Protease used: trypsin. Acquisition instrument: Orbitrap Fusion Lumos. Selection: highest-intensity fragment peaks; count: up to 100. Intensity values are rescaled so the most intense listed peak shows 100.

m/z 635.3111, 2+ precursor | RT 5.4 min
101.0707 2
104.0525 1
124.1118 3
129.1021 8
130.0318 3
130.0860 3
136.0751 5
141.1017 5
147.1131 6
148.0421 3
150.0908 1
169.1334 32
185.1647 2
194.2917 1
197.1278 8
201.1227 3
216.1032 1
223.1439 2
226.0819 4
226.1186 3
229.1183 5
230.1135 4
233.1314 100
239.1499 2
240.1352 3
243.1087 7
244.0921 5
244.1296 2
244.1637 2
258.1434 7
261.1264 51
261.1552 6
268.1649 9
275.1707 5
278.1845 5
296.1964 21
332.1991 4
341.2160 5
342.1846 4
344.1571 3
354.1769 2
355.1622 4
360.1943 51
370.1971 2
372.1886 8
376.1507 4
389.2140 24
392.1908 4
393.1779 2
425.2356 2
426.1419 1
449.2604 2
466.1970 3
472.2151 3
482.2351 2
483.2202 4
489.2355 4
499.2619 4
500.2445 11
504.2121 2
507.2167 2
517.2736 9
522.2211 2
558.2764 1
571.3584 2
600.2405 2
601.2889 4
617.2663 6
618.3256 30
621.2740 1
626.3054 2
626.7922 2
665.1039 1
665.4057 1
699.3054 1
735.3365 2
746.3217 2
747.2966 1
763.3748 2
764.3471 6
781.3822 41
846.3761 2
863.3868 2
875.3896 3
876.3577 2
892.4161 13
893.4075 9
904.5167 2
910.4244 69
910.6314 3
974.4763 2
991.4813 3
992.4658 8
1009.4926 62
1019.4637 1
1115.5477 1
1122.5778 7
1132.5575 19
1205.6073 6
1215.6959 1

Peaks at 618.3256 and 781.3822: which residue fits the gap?
The observed gap, 163.0566, agrees with the residue mass of tyrosine (Y), 163.0633.

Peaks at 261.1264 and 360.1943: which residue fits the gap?
The gap is 99.0679, which matches valine (V), residue mass 99.0684.

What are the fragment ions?
233.1314 a2 | 910.4244 y7 | 1009.4926 y8 | 360.1943 b3 | 261.1264 b2 | 781.3822 y6 | 618.3256 y5 | 389.2140 y3 | 296.1964 b3-CH4SO | 892.4161 y7-H2O | 500.2445 y4-NH3 | 517.2736 y4 | 372.1886 y3-NH3 | 129.1021 y1-H2O | 197.1278 b2-CH4SO | 992.4658 y8-NH3 | 258.1434 y2-NH3 | 243.1087 int QN | 1122.5778 y9 | 147.1131 y1 | 275.1707 y2 | 229.1183 int VE | 136.0751 imm(Y) | 332.1991 a3 | 499.2619 y4-H2O | 601.2889 y5-NH3 | 489.2355 b4 | 342.1846 b3-H2O | 230.1135 int TQ | 344.1571 int TQN | 201.1227 int VE-CO | 991.4813 y8-H2O | 130.0860 y1-NH3 | 472.2151 int TQNQ | 626.3054 p-H2O++ | 735.3365 b6-H2O | 507.2167 int YTQN | 393.1779 int YTQ | 763.3748 y6-H2O | 101.0707 imm(Q) | 425.2356 b4-CH4SO | 626.7922 p-NH3++ | 522.2211 int EYTQ | 104.0525 imm(M)

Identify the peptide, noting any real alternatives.
M(+15.99)LVEYTQNQK
Confidence: 0.99

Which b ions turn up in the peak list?
b2, b3 and b4.